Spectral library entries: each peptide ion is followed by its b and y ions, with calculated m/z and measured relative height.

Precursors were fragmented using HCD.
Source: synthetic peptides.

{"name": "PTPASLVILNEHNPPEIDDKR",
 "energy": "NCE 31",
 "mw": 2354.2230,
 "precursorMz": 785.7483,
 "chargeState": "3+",
 "mz": [175.12, 199.11, 303.21, 367.20, 418.24, 436.73, 485.25, 533.27, 567.31, 610.80, 646.35, 675.33, 732.35, 775.39, 788.89, 845.43, 855.45, 872.45, 894.97, 951.51, 969.50, 995.02, 1030.54, 1079.07, 1083.54, 1129.59, 1220.60, 1349.64, 1463.69, 1576.77, 1689.86],
 "intensity": [18, 34, 61, 4, 11, 2, 16, 5, 4, 6, 5, 4, 9, 4, 14, 24, 3, 19, 23, 15, 100, 35, 15, 41, 21, 4, 12, 5, 11, 6, 4],
 "label": ["y1", "b2", "y2", "b4", "y3", "y7++", "y8++", "y4", "b6", "y10++", "y5", "y11++", "y12++", "y6", "y13++", "y14++", "b16++", "y7", "y15++", "y16++", "y8", "y17++", "y18++", "y19++", "y9", "y20++", "y10", "y11", "y12", "y13", "y14"]}

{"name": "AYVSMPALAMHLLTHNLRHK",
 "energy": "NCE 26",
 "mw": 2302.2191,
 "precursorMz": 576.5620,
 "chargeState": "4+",
 "mz": [147.11, 235.11, 334.18, 421.21, 509.80, 528.64, 584.67, 628.35, 634.87, 657.36, 667.40, 690.38, 700.39, 735.91, 792.45, 804.46, 827.97, 876.50, 905.51, 942.02, 985.53],
 "intensity": [3, 38, 7, 2, 2, 2, 100, 17, 3, 9, 1, 8, 7, 10, 8, 2, 8, 64, 2, 4, 7],
 "label": ["y1", "b2", "b3", "b4", "y8++", "y13+++", "y15+++", "y16+++", "y10++", "y17+++", "y5", "y18+++", "y11++", "y12++", "y13++", "y6", "y14++", "y15++", "y7", "y16++", "y17++"]}

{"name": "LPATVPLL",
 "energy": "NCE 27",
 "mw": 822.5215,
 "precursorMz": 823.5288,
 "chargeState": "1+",
 "mz": [211.14, 245.19, 282.18, 342.24, 383.23, 441.31, 482.30, 579.35, 692.43, 710.44],
 "intensity": [22, 3, 6, 65, 33, 10, 100, 3, 8, 5],
 "label": ["b2", "y2", "b3", "y3", "b4", "y4", "b5", "b6", "b7", "y7"]}

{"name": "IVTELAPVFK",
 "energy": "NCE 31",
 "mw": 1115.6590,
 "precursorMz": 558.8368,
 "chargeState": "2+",
 "mz": [147.11, 213.16, 294.18, 314.21, 393.25, 443.25, 452.76, 490.30, 561.34, 674.42, 803.47, 904.51, 1003.58],
 "intensity": [5, 44, 10, 6, 1, 4, 6, 46, 22, 35, 17, 100, 9],
 "label": ["y1", "b2", "y2", "b3", "y3", "b4", "y8++", "y4", "y5", "y6", "y7", "y8", "y9"]}

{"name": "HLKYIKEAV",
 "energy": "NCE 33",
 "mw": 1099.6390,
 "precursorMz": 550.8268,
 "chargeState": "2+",
 "mz": [118.09, 189.12, 251.15, 392.25, 446.26, 456.77, 492.29, 542.31, 655.39, 850.50],
 "intensity": [17, 20, 100, 24, 14, 46, 56, 16, 25, 46],
 "label": ["y1", "y2", "b2", "b6++", "y4", "b7++", "b8++", "b4", "b5", "y7"]}

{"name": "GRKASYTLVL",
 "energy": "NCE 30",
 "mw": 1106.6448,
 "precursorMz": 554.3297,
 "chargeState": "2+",
 "mz": [132.10, 214.13, 231.17, 332.18, 342.22, 382.71, 413.26, 439.25, 488.78, 500.29, 663.36, 764.40, 877.49, 976.56],
 "intensity": [10, 3, 39, 4, 3, 17, 6, 100, 58, 5, 20, 27, 91, 13],
 "label": ["y1", "b2", "y2", "b6++", "b3", "b7++", "b4", "b8++", "b9++", "b5", "b6", "b7", "b8", "b9"]}

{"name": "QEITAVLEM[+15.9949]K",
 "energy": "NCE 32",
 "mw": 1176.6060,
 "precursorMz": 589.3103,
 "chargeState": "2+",
 "mz": [147.11, 258.11, 294.15, 318.18, 371.19, 404.22, 423.19, 536.27, 635.34, 706.38, 807.43, 920.51, 1049.55],
 "intensity": [18, 73, 80, 1, 24, 4, 34, 100, 73, 74, 92, 41, 11],
 "label": ["y1", "b2", "y2", "y5++", "b3", "y7++", "y3", "y4", "y5", "y6", "y7", "y8", "y9"]}

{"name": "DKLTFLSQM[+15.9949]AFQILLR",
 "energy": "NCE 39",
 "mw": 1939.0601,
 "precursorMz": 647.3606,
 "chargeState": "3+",
 "mz": [175.12, 244.13, 288.20, 357.21, 359.71, 401.29, 458.26, 514.37, 540.77, 605.33, 642.43, 718.41, 789.50, 805.45, 860.54, 933.50, 1007.57, 1222.66],
 "intensity": [57, 22, 27, 21, 4, 50, 21, 70, 5, 28, 100, 18, 86, 4, 88, 10, 11, 3],
 "label": ["y1", "b2", "y2", "b3", "b6++", "y3", "b4", "y4", "b9++", "b5", "y5", "b6", "y6", "b7", "y7", "b8", "y8", "y10"]}

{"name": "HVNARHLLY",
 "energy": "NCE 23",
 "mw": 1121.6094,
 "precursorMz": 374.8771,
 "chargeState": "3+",
 "mz": [182.08, 237.13, 295.17, 358.19, 414.73, 471.28, 493.28, 578.32, 715.37, 828.46],
 "intensity": [33, 4, 6, 33, 100, 69, 2, 2, 4, 1],
 "label": ["y1", "b2", "y2", "b6++", "b7++", "b8++", "y8++", "b5", "b6", "b7"]}